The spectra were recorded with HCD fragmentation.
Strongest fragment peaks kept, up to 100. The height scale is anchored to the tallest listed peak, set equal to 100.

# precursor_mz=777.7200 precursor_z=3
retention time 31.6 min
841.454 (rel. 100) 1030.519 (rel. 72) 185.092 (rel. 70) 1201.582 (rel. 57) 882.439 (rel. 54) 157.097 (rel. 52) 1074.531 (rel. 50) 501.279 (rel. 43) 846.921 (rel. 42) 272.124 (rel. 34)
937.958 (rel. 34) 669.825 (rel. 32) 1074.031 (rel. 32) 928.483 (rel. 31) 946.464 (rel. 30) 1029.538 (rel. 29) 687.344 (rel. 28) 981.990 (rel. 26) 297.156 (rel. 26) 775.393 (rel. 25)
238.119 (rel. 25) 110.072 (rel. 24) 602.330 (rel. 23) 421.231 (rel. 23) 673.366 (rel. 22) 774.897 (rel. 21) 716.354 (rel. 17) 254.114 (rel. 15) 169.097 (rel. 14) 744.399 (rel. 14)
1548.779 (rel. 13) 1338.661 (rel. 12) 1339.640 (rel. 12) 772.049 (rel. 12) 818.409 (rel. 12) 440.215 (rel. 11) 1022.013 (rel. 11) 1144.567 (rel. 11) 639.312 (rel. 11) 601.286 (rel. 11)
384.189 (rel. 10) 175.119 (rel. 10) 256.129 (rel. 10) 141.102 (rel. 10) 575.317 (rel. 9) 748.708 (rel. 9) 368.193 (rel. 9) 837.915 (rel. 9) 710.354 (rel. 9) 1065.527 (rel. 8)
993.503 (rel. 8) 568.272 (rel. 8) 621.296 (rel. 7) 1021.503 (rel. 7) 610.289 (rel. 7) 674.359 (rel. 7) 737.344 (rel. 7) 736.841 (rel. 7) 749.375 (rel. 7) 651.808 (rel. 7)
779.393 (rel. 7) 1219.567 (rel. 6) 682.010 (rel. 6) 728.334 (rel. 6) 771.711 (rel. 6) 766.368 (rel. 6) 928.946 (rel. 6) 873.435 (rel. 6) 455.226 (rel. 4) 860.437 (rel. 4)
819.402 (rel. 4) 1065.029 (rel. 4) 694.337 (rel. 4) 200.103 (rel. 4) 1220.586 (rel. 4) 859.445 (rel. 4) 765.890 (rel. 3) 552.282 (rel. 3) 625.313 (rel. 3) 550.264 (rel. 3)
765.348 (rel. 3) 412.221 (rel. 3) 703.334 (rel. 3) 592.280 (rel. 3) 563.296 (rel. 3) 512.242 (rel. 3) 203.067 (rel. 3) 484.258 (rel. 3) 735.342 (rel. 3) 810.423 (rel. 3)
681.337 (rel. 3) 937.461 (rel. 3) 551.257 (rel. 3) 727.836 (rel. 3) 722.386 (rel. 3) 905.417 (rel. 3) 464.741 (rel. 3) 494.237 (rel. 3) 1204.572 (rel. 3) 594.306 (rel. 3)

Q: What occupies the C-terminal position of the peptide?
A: Arginine, symbol R.

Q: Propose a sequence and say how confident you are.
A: SPSPAQAGSPLHGDTSPAATPTQR (99%)

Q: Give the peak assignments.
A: 841.45 is y8; 1030.52 is y21 2+; 185.09 is b2; 1201.58 is y12; 882.44 is y18 2+; 157.10 is a2; 1074.53 is y22 2+ 13C; 501.28 is y4; 846.92 is y17 2+; 272.12 is b3; 937.96 is y19-NH3 2+; 669.83 is y13 2+; 1074.03 is y22 2+; 928.48 is y9; 946.46 is y19 2+; 1029.54 is y10; 687.34 is y21 3+; 981.99 is y20 2+; 297.16 is internal-PAQ; 775.39 is y15 2+ 13C; 238.12 is internal-SPA-H2O; 110.07 is H immonium; 602.33 is y5; 421.23 is y8 2+; 673.37 is y6; 774.90 is y15 2+; 716.35 is y22 3+; 254.11 is b3-H2O; 169.10 is internal-PA; 744.40 is y7; 1548.78 is y15; 772.05 is parent-NH3 3+; 818.41 is y16 2+; 440.22 is b5; 1022.01 is y21-H2O 2+ 13C; 1144.57 is y11; 639.31 is b7; 384.19 is internal-SPAQ; 175.12 is y1; 256.13 is internal-SPA; 141.10 is internal-PA-CO; 748.71 is y23 3+; 368.19 is internal-PAQA; 837.92 is y17-H2O 2+; 1065.53 is y22-H2O 2+ 13C; 993.50 is b11; 568.27 is b6; 621.30 is b7-H2O; 1021.50 is y21-H2O 2+; 737.34 is b16-H2O 2+ 13C; 736.84 is b16-H2O 2+; 651.81 is b14 2+; 771.71 is parent-H2O 3+; 873.44 is y18-H2O 2+; 1065.03 is y22-H2O 2+; 200.10 is internal-AQ; 765.89 is y15-H2O 2+; 552.28 is internal-PSPAQA; 550.26 is b6-H2O; 765.35 is b9-H2O; 412.22 is y8-H2O 2+; 484.26 is y4-NH3; 937.46 is y19-H2O 2+